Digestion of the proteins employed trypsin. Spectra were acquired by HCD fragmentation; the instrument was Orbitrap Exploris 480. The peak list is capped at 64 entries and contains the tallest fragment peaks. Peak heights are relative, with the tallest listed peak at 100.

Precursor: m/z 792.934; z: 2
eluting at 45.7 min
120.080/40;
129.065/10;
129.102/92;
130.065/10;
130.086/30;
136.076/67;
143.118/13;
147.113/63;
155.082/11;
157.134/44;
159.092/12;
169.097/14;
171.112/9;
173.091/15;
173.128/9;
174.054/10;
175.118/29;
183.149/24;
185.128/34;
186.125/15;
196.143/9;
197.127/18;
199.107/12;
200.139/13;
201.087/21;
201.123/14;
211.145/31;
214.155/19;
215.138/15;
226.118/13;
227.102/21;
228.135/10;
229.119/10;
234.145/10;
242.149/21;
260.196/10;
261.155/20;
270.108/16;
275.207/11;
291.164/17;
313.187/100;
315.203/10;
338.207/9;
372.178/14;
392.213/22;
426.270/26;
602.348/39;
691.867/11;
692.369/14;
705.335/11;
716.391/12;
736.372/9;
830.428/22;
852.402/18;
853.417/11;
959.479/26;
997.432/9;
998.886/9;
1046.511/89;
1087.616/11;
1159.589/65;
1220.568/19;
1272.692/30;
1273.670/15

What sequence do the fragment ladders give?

The precursor's neutral mass is 1583.853 Da, given m/z 792.934 and charge 2+.

y series (read from the C-terminus; start 19.018, water plus a proton):
y1 147.113: +128.095 = K
y2 234.145: +87.032 = S
y3 291.164: +57.019 = G
y4 392.213: +101.049 = T
y6 602.348: +210.135 = a gap (could be L/I + P, in either order)
y7 716.391: +114.043 = N
y8 830.428: +114.037 = N
y9 959.479: +129.051 = E
y10 1046.511: +87.032 = S
y11 1159.589: +113.078 = L/I
y12 1272.692: +113.103 = L/I
The gap from the last y ion to the whole peptide (MH+) is 312.17, which corresponds to an open gap

b series, N-terminal residue first, counted from a proton (1.007):
b2 185.128: +184.121 = a gap (could be A + L/I, in either order)
b3 313.187: +128.059 = Q
b4 426.270: +113.083 = L/I

That gives [gap 184.121]QLLSENN[gap 210.135]TGSK; these steps do not settle the rest. L stands for leucine or isoleucine, which have the same mass.

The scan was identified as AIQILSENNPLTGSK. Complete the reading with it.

AI accounts for the 184.121 gap (calc. 184.121).
PL accounts for the 210.135 gap (calc. 210.137).
Calculated mass 1583.852 Da; observed 1583.853 Da.

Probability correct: 0.99
Interpreted peaks: 147.113: y1; 234.145: y2; 291.164: y3; 392.213: y4; 602.348: y6; 716.391: y7; 830.428: y8; 959.479: y9; 1046.511: y10; 1159.589: y11; 1272.692: y12; 185.128: b2; 313.187: b3; 426.270: b4; 129.102: y1-H2O; 130.086: y1-NH3; 691.867: y13-H2O^2; 157.134: a2; 173.128: LS-CO internal; 183.149: PL-CO internal; 197.127: LT-H2O internal; 201.123: LS internal; 211.145: PL internal; 214.155: IQ-CO internal; 215.138: LT internal; 242.149: IQ internal; 692.369: y13-H2O^2 iso1